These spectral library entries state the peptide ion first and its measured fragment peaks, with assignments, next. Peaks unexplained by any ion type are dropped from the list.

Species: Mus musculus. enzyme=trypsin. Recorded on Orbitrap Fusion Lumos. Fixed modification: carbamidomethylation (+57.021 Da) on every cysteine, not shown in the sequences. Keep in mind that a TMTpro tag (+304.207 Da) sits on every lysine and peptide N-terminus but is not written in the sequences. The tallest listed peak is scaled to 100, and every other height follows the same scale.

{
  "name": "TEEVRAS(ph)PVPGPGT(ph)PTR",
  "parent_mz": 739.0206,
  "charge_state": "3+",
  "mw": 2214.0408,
  "productMz": [1059.57, 1058.50, 960.52, 872.93, 862.38, 764.40, 763.41, 727.37, 667.35, 664.35, 636.35, 628.35, 610.33, 535.30, 495.78, 460.26, 382.71, 373.22, 356.19, 305.21, 175.12],
  "intensity": [100, 5, 50, 4, 5, 37, 3, 4, 4, 17, 5, 7, 4, 4, 5, 13, 4, 38, 4, 6, 13],
  "annotation": ["b7-98", "y10", "y10-98", "b14-98^2", "y8", "y8-98", "b4", "y14-98^2", "y7-98", "b3", "a3", "b9-98^2", "y6-98", "b2", "b6^2", "b5^2", "y8-98^2", "y3", "y3-17", "intact tag", "y1"]
}
Match probability: 99%

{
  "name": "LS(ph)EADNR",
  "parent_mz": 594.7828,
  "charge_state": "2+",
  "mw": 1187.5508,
  "productMz": [900.41, 802.43, 687.40, 673.29, 616.36, 604.27, 545.79, 487.32, 475.23, 418.30, 390.30, 305.21, 289.16, 272.14, 271.15, 175.12, 158.09, 112.09],
  "intensity": [3, 37, 6, 4, 10, 4, 100, 6, 10, 8, 3, 12, 85, 14, 2, 16, 3, 3],
  "annotation": ["b5", "b5-98", "b4-98", "y6-98", "b3-98", "y5", "parent-98^2", "b2-98", "y4", "b1", "a1", "intact tag", "y2", "y2-17", "y2-18", "y1", "y1-17", "immonium R-17"]
}
Match probability: 99%

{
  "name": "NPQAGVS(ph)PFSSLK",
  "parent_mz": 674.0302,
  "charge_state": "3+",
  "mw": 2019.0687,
  "productMz": [1184.64, 1037.57, 982.59, 940.52, 885.53, 871.50, 772.43, 755.40, 738.47, 715.41, 651.44, 644.37, 616.37, 564.40, 451.32, 419.26, 305.21, 297.16, 226.12, 120.08],
  "intensity": [13, 29, 7, 21, 15, 13, 42, 5, 54, 39, 31, 36, 5, 33, 100, 67, 16, 5, 14, 11],
  "annotation": ["b9-98", "b8-98", "y6", "b7-98", "y5", "b6", "b5", "b5-17", "y4", "b4", "y3", "b3", "a3", "y2", "y1", "b1", "intact tag", "int PQA", "int PQ", "immonium F"]
}
Match probability: 99%